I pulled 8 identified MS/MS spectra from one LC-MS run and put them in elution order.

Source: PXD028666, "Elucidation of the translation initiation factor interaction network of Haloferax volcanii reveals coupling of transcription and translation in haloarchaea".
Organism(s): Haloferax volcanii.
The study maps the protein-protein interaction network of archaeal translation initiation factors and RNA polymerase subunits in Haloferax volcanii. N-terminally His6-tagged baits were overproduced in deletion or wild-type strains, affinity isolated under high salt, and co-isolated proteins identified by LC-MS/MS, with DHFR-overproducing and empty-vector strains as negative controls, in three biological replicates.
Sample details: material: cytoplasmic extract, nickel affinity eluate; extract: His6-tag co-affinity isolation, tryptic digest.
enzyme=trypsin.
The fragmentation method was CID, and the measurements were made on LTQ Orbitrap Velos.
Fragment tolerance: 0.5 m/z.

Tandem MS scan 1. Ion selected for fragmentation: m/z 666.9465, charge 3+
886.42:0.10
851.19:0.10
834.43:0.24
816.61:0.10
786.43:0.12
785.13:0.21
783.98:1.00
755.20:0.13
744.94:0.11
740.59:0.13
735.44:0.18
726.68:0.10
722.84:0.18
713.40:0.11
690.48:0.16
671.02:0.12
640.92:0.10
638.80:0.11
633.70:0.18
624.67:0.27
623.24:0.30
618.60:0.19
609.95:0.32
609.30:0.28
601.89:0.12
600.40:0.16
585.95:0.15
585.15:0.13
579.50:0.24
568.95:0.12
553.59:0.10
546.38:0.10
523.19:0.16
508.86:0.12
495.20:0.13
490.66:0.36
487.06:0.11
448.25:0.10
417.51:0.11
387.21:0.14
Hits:
* MDWPHDPDGEEGSEGGRK (confidence 0.90)
Error: +0.2 ppm | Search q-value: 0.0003 | Precursor neutral mass: 1997.818 Da
Interpreted peaks: [(783.98, "y15(2+)"), (490.66, "y14(3+)"), (609.30, "y12(2+)"), (735.44, "y14(2+)"), (690.48, "y7"), (546.38, "y5")]

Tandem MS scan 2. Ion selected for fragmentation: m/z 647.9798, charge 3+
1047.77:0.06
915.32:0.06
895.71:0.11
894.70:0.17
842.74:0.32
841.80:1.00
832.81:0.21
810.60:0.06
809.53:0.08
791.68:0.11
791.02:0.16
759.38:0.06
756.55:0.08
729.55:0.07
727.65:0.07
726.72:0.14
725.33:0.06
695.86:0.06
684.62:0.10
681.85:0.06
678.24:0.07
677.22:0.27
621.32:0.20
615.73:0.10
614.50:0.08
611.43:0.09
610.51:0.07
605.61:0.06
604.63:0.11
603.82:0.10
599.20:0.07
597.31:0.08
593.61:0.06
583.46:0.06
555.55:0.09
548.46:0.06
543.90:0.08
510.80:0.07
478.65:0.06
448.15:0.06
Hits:
* LM(+15.99)TEVVGTGTKSAEDMTR (confidence 0.99)
Error: -0.4 ppm | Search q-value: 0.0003 | Precursor neutral mass: 1940.918 Da
Interpreted peaks: [(841.80, "y16(2+)"), (677.22, "y13(2+)"), (791.02, "y15(2+)"), (726.72, "y14(2+)"), (809.53, "y7"), (548.46, "y10(2+)"), (759.38, "b15-H2O(2+)")]

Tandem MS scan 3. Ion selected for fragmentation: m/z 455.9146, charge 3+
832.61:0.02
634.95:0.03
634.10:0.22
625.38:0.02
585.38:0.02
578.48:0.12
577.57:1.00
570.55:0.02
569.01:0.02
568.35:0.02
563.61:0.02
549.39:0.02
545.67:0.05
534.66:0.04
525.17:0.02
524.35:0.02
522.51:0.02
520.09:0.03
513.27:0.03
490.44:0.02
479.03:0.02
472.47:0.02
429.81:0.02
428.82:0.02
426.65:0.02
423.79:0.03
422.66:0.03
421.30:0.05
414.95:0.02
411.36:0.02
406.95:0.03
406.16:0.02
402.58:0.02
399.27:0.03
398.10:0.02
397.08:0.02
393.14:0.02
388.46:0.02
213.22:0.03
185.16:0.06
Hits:
* VLGRYGDAIM(+15.99)VR (confidence 0.90)
Error: -1.1 ppm | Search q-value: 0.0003 | From protein: Ornithine carbamoyltransferase (argF, A0A8T5C211) | Precursor neutral mass: 1364.722 Da
Interpreted peaks: [(577.57, "y10(2+)"), (634.10, "y11(2+)"), (421.30, "y3"), (213.22, "b2")]

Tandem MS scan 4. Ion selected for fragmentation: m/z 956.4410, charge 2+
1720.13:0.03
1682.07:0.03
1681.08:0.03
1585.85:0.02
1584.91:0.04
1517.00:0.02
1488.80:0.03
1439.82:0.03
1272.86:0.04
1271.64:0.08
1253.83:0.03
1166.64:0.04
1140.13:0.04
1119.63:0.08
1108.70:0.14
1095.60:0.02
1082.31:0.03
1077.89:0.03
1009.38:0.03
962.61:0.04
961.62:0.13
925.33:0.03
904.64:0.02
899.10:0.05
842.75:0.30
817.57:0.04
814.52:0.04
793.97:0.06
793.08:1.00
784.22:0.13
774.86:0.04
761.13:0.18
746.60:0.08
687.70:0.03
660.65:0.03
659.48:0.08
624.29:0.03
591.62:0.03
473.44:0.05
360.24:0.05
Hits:
* IDVPSEYM(+15.99)GSASGEIQGR (confidence 0.99)
Error: -0.3 ppm | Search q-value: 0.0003 | From protein: Elongation factor 2 (fusA, A0A558GC71) | Precursor neutral mass: 1910.867 Da
Interpreted peaks: [(793.08, "y15(2+)"), (842.75, "y16(2+)"), (1108.70, "y11"), (784.22, "y15-H2O(2+)"), (961.62, "y10"), (1271.64, "y12"), (659.48, "y6"), (746.60, "y7"), (473.44, "y4"), (360.24, "y3"), (817.57, "y8"), (1166.64, "b11"), (962.61, "y10 iso1"), (1584.91, "y15"), (1681.08, "b16"), (660.65, "y6 iso1"), (1439.82, "b14"), (1682.07, "b16 iso1"), (1585.85, "y15 iso1"), (1095.60, "b10"), (904.64, "y9")]

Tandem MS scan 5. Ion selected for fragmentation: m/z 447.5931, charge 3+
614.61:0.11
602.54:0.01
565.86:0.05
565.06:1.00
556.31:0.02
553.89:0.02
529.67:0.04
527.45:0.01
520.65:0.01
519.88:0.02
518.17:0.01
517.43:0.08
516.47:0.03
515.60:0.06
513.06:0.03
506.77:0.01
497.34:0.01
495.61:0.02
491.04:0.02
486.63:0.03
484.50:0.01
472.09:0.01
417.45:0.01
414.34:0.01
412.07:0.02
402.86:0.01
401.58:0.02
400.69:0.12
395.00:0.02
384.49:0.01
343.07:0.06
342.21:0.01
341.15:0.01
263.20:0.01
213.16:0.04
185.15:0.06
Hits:
* IVADRLANALER (confidence 0.99)
Error: +0.2 ppm | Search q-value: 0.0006 | From protein: Small ribosomal subunit protein uS3 (rps3, A0A8T5CAT6) | Precursor neutral mass: 1339.757 Da
Interpreted peaks: [(565.06, "y10(2+)"), (614.61, "y11(2+)"), (185.15, "a2"), (213.16, "b2")]

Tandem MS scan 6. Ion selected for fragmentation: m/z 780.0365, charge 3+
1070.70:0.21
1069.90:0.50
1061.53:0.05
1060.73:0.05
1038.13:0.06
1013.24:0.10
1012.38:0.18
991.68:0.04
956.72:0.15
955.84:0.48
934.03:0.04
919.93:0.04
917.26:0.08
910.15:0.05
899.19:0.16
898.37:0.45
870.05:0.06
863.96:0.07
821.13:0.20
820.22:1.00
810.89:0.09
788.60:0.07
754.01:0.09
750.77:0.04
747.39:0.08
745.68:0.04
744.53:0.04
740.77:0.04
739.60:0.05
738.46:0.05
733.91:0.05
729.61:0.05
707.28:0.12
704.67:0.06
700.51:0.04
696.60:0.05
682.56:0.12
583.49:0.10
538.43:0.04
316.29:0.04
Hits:
* TVDLDGVPEGYQAM(+15.99)DDREAIK (confidence 0.90)
Error: +3.5 ppm | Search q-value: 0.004 | Precursor neutral mass: 2337.088 Da
Interpreted peaks: [(820.22, "y14(2+)"), (1069.90, "y19(2+)"), (955.84, "y17(2+)"), (898.37, "y16(2+)"), (1012.38, "y18(2+)"), (707.28, "y12(2+)"), (810.89, "y14-H2O(2+)"), (700.51, "b7"), (316.29, "b3")]

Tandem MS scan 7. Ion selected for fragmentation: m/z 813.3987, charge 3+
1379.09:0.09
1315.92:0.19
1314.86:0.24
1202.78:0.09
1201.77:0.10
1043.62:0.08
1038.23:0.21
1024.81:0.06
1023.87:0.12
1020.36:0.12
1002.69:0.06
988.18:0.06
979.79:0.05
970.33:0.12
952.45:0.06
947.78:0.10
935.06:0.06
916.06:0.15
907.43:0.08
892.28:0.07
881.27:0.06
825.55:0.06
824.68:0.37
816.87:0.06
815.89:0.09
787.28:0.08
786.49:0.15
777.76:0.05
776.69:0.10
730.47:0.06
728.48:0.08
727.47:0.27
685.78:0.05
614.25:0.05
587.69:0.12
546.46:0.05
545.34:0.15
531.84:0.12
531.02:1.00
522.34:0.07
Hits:
* RGDTDRMLDLPVYDLM(+15.99)TSPAR (confidence 0.90)
Error: +0.5 ppm | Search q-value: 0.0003 | Precursor neutral mass: 2437.174 Da
Interpreted peaks: [(531.02, "b9(2+)"), (824.68, "b14(2+)"), (545.34, "b5"), (587.69, "b10(2+) or b15(3+)"), (947.78, "y16(2+)"), (815.89, "b14-H2O(2+) or b14-NH3(2+)"), (1043.62, "b9-NH3"), (881.27, "b15(2+)"), (685.78, "b12(2+)"), (546.46, "b5 iso1")]

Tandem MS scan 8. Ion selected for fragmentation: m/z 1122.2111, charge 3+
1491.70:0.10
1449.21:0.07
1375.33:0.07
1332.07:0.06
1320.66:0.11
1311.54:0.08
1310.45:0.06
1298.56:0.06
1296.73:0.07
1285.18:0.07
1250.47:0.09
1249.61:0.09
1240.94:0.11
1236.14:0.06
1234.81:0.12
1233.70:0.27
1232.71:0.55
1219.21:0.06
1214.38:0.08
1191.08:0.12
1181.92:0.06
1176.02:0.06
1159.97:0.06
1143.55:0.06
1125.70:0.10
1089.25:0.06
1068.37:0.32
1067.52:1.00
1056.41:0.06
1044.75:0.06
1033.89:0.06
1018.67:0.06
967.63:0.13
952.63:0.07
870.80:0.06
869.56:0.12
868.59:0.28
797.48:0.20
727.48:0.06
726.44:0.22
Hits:
* SQDVDRMSVTLPPSLLSELDDVVAAGEYDSR (confidence 0.90)
Error: -0.8 ppm | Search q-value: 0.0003 | Precursor neutral mass: 3363.611 Da
Interpreted peaks: [(1232.71, "b11"), (868.59, "y8"), (1233.70, "b11 iso1"), (726.44, "y6"), (797.48, "y7"), (967.63, "y9"), (869.56, "y8 iso1"), (1191.08, "b22-H2O(2+) or b22-NH3(2+)"), (1320.66, "b25(2+)"), (1249.61, "b23(2+)"), (1311.54, "b25-H2O(2+)"), (1296.73, "y12"), (727.48, "y6 iso1")]